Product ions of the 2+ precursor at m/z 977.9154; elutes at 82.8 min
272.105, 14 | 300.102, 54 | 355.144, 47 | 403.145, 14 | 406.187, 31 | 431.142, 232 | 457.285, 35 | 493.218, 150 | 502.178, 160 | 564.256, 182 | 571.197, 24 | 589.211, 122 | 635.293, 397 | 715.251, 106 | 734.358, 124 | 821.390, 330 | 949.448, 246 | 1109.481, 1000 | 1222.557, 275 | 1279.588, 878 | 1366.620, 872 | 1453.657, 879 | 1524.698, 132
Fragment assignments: a3+ 272.105 | b3+ 300.102 | a4+ 403.145 | y3+ 406.187 | b4+ 431.142 | y4+ 493.218 | b5+ 502.178 | y5+ 564.256 | b6-H2O+ 571.197 | b6+ 589.211 | y6+ 635.293 | b8-H2O+ 715.251 | y7+ 734.358 | y8+ 821.390 | y9+ 949.448 | y10+ 1109.481 | y11+ 1222.557 | y12+ 1279.588 | y13+ 1366.620 | y14+ 1453.657 | y15+ 1524.698
Peptide call: C(+39.99)GVMASSGLC(+57.02)QSVAASC(+57.02)AR
Confidence: 0.70

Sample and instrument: Species: Homo sapiens. Decellularized tissue sections; ECM enriched, solubilized in 8 M urea, reduced, alkylated, Lys-C and trypsin digested; label-free nanoUPLC-MS/MS (Orbitrap), Mascot search. Recorded for this sample: clinical group: ovarian cancer metastasis; extract: ECM enrichment, urea solubilization, trypsin digest. The digesting enzyme was trypsin. Run on Q Exactive.